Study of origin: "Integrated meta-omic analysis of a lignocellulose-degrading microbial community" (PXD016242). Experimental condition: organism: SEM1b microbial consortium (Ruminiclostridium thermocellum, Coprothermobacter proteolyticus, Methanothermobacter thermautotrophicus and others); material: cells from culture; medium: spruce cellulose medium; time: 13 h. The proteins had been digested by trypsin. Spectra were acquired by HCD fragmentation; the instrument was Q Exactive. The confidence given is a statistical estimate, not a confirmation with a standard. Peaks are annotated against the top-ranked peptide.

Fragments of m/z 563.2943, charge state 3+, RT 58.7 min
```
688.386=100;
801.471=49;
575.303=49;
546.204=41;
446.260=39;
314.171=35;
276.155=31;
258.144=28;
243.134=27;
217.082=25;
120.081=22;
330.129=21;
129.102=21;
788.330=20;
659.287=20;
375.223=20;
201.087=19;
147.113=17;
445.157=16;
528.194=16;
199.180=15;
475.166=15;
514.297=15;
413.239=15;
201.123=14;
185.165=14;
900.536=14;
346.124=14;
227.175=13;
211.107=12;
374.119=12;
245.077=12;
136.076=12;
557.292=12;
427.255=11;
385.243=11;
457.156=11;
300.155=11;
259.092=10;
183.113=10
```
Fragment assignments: 147.113 (y1 +K); 276.155 (y2 +E); 375.223 (y3 +V); 446.260 (y4 +A); 575.303 (y5 +E); 688.386 (y6 +L); 801.471 (y7 +I); 900.536 (y8 +V); 217.082 (b2 +TD); 346.124 (b3 +E); 475.166 (b4 +E); 546.204 (b5 +A); 659.287 (b6 +I); 129.102 (y1-H2O); 258.144 (y2-H2O); 457.156 (b4-H2O); 528.194 (b5-H2O); 557.292 (p-NH3+++); 199.180 (int IL-CO); 201.087 (int EA); 227.175 (int IL); 243.134 (int LE); 245.077 (int DE); 259.092 (int EE); 300.155 (int EAV); 314.171 (int EAI); 330.129 (int EEA); 374.119 (int DEE); 413.239 (int LEAV); 427.255 (int ILEA); 445.157 (int DEEA)
Best hit: TDEEAIQVILEAVEK isolated at M+1
Conf.: 55%
Runners-up: TDEEAIQ[Deamidated]VILEAVEK (35%)
Protein: Enolase (eno, A3DBQ5)
Residues: 217-231
Protein's organism: Acetivibrio thermocellus
Precursor neutral mass: 1686.861 Da (M+1 peak)